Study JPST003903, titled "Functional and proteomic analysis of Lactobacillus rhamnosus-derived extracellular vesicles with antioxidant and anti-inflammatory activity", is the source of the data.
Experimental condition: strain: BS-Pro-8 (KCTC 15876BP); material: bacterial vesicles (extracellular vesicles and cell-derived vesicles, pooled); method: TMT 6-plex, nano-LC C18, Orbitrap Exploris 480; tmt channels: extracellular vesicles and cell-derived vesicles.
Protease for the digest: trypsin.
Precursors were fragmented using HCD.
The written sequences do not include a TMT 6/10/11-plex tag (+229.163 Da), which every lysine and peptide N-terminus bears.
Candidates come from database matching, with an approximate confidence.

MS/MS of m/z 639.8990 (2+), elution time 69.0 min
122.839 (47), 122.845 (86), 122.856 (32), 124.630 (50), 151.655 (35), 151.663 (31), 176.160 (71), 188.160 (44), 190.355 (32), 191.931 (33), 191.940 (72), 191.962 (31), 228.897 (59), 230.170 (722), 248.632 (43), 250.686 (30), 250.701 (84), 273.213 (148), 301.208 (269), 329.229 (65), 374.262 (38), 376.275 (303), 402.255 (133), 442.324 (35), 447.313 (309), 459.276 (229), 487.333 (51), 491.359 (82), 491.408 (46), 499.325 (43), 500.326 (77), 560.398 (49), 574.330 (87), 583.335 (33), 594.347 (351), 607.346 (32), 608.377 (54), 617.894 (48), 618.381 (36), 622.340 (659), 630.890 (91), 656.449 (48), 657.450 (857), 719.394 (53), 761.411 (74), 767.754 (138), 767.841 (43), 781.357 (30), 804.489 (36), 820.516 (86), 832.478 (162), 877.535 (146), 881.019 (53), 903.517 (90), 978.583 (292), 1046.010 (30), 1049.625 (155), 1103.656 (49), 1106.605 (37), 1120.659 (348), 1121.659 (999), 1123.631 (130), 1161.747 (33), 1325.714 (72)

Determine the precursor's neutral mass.
1277.783 Da, from (m/z − 1.00728) × 2.

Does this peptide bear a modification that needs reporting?
No, there is none to report.

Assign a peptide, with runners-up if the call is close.
ATGYPIAK [confident]

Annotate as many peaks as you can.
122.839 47 none
122.845 86 none
122.856 32 none
124.630 50 none
151.655 35 none
151.663 31 none
176.160 71 none
188.160 44 none
190.355 32 none
191.931 33 none
191.940 72 none
191.962 31 none
228.897 59 none
230.170 722 cleaved tag
248.632 43 none
250.686 30 none
250.701 84 none
273.213 148 a1
301.208 269 b1
329.229 65 y4++
374.262 38 a2
376.275 303 y1
402.255 133 b2
442.324 35 none
447.313 309 y2
459.276 229 b3
487.333 51 none
491.359 82 none
491.408 46 none
499.325 43 none
500.326 77 none
560.398 49 y3
574.330 87 none
583.335 33 none
594.347 351 a4
607.346 32 none
608.377 54 none
617.894 48 none
618.381 36 none
622.340 659 b4
630.890 91 prec-H2O++
656.449 48 none
657.450 857 y4
719.394 53 b5
761.411 74 none
767.754 138 none
767.841 43 none
781.357 30 none
804.489 36 none
820.516 86 y5
832.478 162 b6
877.535 146 y6
881.019 53 none
903.517 90 b7
978.583 292 y7
1046.010 30 none
1049.625 155 none
1103.656 49 none
1106.605 37 none
1120.659 348 none
1121.659 999 none
1123.631 130 none
1161.747 33 none
1325.714 72 none